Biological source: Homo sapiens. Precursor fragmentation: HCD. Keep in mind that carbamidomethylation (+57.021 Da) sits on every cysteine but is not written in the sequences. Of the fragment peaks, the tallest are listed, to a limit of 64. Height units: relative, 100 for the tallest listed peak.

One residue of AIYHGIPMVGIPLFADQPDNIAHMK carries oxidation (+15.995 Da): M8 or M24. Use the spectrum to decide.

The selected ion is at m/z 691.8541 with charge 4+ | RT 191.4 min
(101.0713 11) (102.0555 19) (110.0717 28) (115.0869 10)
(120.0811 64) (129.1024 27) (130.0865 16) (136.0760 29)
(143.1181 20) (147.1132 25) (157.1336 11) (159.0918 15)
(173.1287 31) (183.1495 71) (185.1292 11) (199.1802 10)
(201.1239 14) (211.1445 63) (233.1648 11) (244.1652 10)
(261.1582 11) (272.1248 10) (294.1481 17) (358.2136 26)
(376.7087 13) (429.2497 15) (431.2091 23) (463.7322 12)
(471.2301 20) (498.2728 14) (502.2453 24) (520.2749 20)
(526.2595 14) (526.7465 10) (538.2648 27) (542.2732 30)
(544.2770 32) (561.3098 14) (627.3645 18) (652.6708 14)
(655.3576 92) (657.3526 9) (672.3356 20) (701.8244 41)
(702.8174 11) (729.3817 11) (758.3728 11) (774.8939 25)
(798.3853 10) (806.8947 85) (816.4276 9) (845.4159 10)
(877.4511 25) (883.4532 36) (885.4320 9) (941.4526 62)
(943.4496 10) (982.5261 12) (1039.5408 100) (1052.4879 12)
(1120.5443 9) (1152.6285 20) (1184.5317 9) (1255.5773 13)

The position is M24, as in AIYHGIPMVGIPLFADQPDNIAHM(ox)K. Placement on M24 fits y14 2+ at 806.8947, y8 at 941.4526 and b10 at 1039.5408; placement on M8 does not.

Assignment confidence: near certain, 99%
Fragment ions: 147.1132 = y1 | 294.1481 = y2 | 431.2091 = y3 | 502.2453 = y4 | 941.4526 = y8 | 471.2301 = y8 2+ | 1184.5317 = y10 | 1255.5773 = y11 | 701.8244 = y12 2+ | 758.3728 = y13 2+ | 806.8947 = y14 2+ | 538.2648 = y14 3+ | 185.1292 = b2 | 542.2732 = b5 | 655.3576 = b6 | 376.7087 = b7 2+ | 883.4532 = b8 | 982.5261 = b9 | 1039.5408 = b10 | 520.2749 = b10 2+ | 1152.6285 = b11 | 129.1024 = y1-H2O | 130.0865 = y1-NH3 | 877.4511 = y8-CH4SO | 1052.4879 = y9-NH3 | 526.2595 = y9-H2O 2+ | 526.7465 = y9-NH3 2+ | 1120.5443 = y10-CH4SO | 774.8939 = y14-CH4SO 2+ | 798.3853 = y14-NH3 2+ | 157.1336 = a2 | 627.3645 = a6 | 183.1495 = int(IP-CO) | 211.1445 = int(IP) | 233.1648 = int(LF-CO) | 261.1582 = int(LF) | 358.2136 = int(PLF) | 429.2497 = int(PLFA) | 498.2728 = int(PMVGI) | 544.2770 = int(PLFAD) | 672.3356 = int(PLFADQ) | 101.0713 = immonium Q | 110.0717 = immonium H | 120.0811 = immonium F | 136.0760 = immonium Y